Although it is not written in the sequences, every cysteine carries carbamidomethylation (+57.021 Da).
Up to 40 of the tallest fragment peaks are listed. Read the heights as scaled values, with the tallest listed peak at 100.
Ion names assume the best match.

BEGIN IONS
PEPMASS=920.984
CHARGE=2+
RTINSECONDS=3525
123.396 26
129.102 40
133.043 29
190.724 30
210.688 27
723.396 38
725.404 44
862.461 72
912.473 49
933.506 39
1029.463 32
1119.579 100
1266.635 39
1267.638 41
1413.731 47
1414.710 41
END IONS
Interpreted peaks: 725.40 = y6, 862.46 = y7 +H, 933.51 = y8 +A, 1119.58 = y9 +W, 1266.64 = y10 +F, 1413.73 = y11 +F, 912.47 = precursor-NH3²⁺, 1267.64 = y10 M+1
Interpretation: KGELFFWAHHQLTAR
Confidence in the match: highly likely
Monoisotopic mass: 1839.9533 Da; Backbone bonds with an ion: 6 of 14; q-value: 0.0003

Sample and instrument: Digestion of the proteins employed trypsin. Spectrometer: Q Exactive HF.